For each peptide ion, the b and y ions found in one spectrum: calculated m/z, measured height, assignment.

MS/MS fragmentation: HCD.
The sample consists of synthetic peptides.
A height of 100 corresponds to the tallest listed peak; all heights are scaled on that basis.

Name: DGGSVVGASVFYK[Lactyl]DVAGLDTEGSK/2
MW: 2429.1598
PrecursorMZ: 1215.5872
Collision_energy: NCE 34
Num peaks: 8
147.113 100 y(1)
230.077 76 b(3)
317.109 54 b(4)
521.257 38 y(5)
636.284 65 y(6)
806.389 76 y(8)
877.426 39 y(9)
1091.521 32 y(11)

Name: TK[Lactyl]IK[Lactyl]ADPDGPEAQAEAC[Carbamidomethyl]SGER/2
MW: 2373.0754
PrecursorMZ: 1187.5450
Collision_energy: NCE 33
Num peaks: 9
175.119 22 y(1)
302.171 100 b(2)
361.183 5 y(3)
415.255 51 b(3)
448.215 10 y(4)
615.371 16 b(4)
686.408 6 b(5)
801.435 5 b(6)
1361.575 14 y(13)

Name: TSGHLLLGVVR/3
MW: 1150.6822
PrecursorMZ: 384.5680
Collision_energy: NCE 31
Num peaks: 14
175.119 100 y(1)
189.087 8 b(2)
248.629 6 b(5)(2+)
274.187 45 y(2)
373.256 4 y(3)
383.167 9 b(4)
430.277 98 y(4)
453.798 25 y(8)(2+)
496.251 17 b(5)
525.825 26 y(10)(2+)
543.361 95 y(5)
609.336 25 b(6)
656.445 13 y(6)
769.529 15 y(7)

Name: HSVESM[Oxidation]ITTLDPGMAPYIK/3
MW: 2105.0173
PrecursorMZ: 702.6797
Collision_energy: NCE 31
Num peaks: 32
147.113 19 y(1)
225.098 6 b(2)
260.197 4 y(2)
324.167 8 b(3)
344.142 8 b(6)(2+)
400.684 4 b(7)(2+)
423.260 8 y(3)
438.736 20 y(8)(2+)
451.208 8 b(8)(2+)
453.209 4 b(4)
496.250 12 y(9)(2+)
520.313 54 y(4)
591.350 16 y(5)
664.314 8 b(12)(2+)
687.277 27 b(6)
710.381 6 y(13)(2+)
722.391 8 y(6)
758.345 100 b(14)(2+)
779.412 19 y(7)
800.361 14 b(7)
827.415 2 y(15)(2+)
876.465 42 y(8)
891.936 3 y(16)(2+)
901.408 1 b(8)
941.470 12 y(17)(2+)
991.492 11 y(9)
1002.456 6 b(9)
1205.623 1 y(11)
1230.567 13 b(11)
1384.641 2 b(13)
1586.719 1 b(15)
1683.772 1 b(16)

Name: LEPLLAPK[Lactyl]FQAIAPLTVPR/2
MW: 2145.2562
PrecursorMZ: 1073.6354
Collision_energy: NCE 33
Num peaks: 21
175.119 8 y(1)
243.134 17 b(2)
272.172 20 y(2)
340.187 16 b(3)
371.240 3 y(3)
453.271 11 b(4)
472.288 6 y(4)
566.355 10 b(5)
637.392 10 b(6)
682.425 31 y(6)
753.462 30 y(7)
755.443 8 y(13)(2+)
790.962 3 y(14)(2+)
866.546 15 y(8)
937.583 17 y(9)
1065.641 18 y(10)
1212.710 20 y(11)
1412.826 2 y(12)
1509.879 100 y(13)
1580.916 29 y(14)
1694.000 2 y(15)

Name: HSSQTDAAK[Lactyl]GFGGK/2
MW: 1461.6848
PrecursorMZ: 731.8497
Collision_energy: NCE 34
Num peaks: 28
147.113 17 y(1)
204.134 39 y(2)
225.098 100 b(2)
261.156 56 y(3)
312.130 7 b(3)
404.222 2 y(8)(2+)
408.224 26 y(4)
440.189 9 b(4)
465.246 75 y(5)
499.731 2 b(9)(2+)
528.241 2 b(10)(2+)
541.237 3 b(5)
656.263 16 b(6)
665.362 42 y(6)
727.301 14 b(7)
736.399 25 y(7)
798.338 20 b(8)
807.436 34 y(8)
922.463 20 y(9)
998.454 16 b(9)
1023.511 29 y(10)
1055.475 18 b(10)
1151.569 12 y(11)
1202.544 9 b(11)
1238.601 61 y(12)
1259.565 5 b(12)
1316.587 4 b(13)
1325.633 53 y(13)

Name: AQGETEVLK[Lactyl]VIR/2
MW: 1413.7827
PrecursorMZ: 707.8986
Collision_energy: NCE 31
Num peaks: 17
175.119 100 y(1)
200.103 37 b(2)
257.124 6 b(3)
288.203 5 y(2)
386.167 4 b(4)
387.271 9 y(3)
487.215 1 b(5)
587.388 14 y(4)
608.351 1 y(10)(2+)
616.257 3 b(6)
672.380 1 y(11)(2+)
700.472 18 y(5)
799.540 16 y(6)
928.583 9 y(7)
1029.630 25 y(8)
1158.673 6 y(9)
1215.694 62 y(10)

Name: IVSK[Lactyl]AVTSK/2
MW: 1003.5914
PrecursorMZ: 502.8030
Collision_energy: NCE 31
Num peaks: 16
147.113 44 y(1)
213.160 27 b(2)
234.145 6 y(2)
300.192 2 b(3)
335.193 15 y(3)
353.211 3 y(6)(2+)
396.727 7 y(7)(2+)
429.750 1 b(8)(2+)
434.261 11 y(4)
446.261 6 y(8)(2+)
500.308 1 b(4)
505.298 14 y(5)
571.345 1 b(5)
705.414 10 y(6)
792.446 100 y(7)
891.515 18 y(8)

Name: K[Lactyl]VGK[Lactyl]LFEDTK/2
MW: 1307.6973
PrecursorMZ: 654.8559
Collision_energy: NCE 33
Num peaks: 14
147.113 12 y(1)
248.160 22 y(2)
300.192 18 b(2)
357.213 12 b(3)
363.187 12 y(3)
492.230 12 y(4)
557.329 5 b(4)
639.298 24 y(5)
670.413 3 b(5)
752.383 27 y(6)
952.499 6 y(7)
1009.520 100 y(8)
1061.551 1 b(8)
1108.589 17 y(9)